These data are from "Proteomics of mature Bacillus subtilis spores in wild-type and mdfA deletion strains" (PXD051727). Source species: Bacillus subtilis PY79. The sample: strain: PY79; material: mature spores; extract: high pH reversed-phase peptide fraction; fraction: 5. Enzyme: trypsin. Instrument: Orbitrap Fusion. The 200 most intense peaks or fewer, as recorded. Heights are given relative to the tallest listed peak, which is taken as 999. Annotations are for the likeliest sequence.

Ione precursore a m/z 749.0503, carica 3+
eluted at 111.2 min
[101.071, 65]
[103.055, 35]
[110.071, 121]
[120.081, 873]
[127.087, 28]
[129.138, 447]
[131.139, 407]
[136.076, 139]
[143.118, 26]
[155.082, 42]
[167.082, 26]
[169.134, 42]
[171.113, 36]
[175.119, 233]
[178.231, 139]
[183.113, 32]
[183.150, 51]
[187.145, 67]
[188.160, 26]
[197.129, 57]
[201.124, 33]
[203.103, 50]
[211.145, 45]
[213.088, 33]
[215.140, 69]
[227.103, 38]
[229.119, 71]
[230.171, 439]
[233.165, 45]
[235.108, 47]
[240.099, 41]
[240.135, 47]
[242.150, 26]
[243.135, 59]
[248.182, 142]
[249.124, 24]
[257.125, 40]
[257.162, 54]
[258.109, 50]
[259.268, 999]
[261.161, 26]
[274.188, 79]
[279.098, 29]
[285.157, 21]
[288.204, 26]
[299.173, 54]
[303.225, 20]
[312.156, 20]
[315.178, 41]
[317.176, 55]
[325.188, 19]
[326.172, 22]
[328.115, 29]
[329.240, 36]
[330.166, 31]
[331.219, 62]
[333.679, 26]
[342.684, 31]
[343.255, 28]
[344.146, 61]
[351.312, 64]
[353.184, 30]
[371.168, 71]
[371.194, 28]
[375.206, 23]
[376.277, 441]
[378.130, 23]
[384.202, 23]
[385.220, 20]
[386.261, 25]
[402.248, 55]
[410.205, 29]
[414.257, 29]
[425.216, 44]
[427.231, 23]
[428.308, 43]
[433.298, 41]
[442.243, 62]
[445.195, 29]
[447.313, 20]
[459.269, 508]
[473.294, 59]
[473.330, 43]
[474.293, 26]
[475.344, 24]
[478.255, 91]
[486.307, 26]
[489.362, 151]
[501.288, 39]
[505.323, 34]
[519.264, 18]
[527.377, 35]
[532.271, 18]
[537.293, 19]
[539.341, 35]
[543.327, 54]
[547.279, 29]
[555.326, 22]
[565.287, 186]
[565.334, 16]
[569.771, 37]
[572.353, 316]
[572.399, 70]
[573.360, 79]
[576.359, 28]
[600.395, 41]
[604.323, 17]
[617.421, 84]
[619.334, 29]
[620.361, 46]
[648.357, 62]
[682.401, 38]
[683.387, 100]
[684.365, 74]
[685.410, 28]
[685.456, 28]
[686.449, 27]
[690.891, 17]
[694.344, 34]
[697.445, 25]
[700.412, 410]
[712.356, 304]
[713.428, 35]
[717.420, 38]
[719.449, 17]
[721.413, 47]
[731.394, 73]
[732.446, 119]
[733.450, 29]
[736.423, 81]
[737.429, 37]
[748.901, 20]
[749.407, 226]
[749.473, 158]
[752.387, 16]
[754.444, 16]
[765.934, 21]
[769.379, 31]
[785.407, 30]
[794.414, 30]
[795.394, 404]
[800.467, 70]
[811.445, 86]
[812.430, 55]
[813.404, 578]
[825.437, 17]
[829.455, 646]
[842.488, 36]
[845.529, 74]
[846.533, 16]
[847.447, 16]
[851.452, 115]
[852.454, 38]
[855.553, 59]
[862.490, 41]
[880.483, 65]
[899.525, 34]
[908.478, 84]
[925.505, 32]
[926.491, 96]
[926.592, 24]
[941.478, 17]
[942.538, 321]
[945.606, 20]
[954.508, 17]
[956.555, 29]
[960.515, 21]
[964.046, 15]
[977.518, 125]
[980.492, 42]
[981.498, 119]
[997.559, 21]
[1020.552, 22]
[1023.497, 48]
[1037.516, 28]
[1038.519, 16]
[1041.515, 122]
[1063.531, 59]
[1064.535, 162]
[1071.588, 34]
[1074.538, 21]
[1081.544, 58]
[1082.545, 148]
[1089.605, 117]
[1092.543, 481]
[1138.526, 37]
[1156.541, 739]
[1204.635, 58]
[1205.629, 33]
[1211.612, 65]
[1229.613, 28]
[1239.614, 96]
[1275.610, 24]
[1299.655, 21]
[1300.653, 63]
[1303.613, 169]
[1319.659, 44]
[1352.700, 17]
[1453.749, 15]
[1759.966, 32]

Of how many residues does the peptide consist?
It has 17 residues.

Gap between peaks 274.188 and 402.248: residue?
The observed gap, 128.060, agrees with the residue mass of glutamine (Q), 128.059.

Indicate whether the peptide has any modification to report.
Yes. Mods: a TMT 6/10/11-plex tag on the N-terminus and oxidation on M2.

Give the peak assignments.
y1 +R at 175.12, y2 +V at 274.19, y3 +Q at 402.25, y4 +G at 459.27, y5 +L at 572.35, y6 +Q at 700.41, y7 +E at 829.46, y8 +L at 942.54, y9 +F at 1089.61, y10 +D at 1204.64, y11 +D at 1319.66, b1 +(+229.16)-T at 331.22, b2 +M(+15.99) at 478.26, b3 +S at 565.29, b4 +F at 712.36, b5 +T at 813.40, b6 +L at 926.49, b7 +D at 1041.52, b8 +D at 1156.54, b9 +F at 1303.61, y2-17 at 257.16, y3-17 at 385.22, y4-17 at 442.24, y5-17 at 555.33, y6-17 at 683.39, y7-18 at 811.45, y7-17 at 812.43, y8-17 at 925.51, y9-18 at 1071.59, b2-64 at 414.26, b3-64 at 501.29, b3-18 at 547.28, b4-64 at 648.36, b4-18 at 694.34, b5-64 at 749.41, b5-18 at 795.39, b6-64 at 862.49, b6-18 at 908.48, b7-64 at 977.52, b7-18 at 1023.50, b8-64 at 1092.54, b8-18 at 1138.53, b9-64 at 1239.61, b10-64 at 1352.70, a1 at 303.23, a3 at 537.29, a4 at 684.37, a5 at 785.41, a9 at 1275.61, int(LG-28) at 143.12, int(LG) at 171.11, int(TL-28) at 187.15, int(TL-18) at 197.13, int(LD-28) at 201.12, int(TL) at 215.14, int(LD) at 229.12, int(FL-28) at 233.17, int(SF) at 235.11, int(EQ-18) at 240.10, int(QL) at 242.15, int(LE) at 243.14, int(FT) at 249.12, int(EQ) at 258.11, int(FL) at 261.16, int(GQV) at 285.16, int(QLG) at 299.17, int(TLD-18) at 312.16, int(TLD) at 330.17, int(LDD) at 344.15, int(LEQ-18) at 353.18, int(LEQ) at 371.19, int(DDF) at 378.13, int(QLGQ) at 427.23, int(TLDD) at 445.20, immonium Q at 101.07, immonium F at 120.08, intact tag at 230.17, reporter ion at 129.14, reporter ion at 131.14, y5 M+1 at 573.36, y10 M+1 at 1205.63

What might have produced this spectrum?
1. (+229.16)-TM(+15.99)SFTLDDFLEQLGQVR	confident

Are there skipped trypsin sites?
No site was missed.

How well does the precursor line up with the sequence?
We calculate m/z 749.0506, so the error is -0.4 ppm.

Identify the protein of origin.
Signal recognition particle protein (ffh, P37105), residues 326 to 342.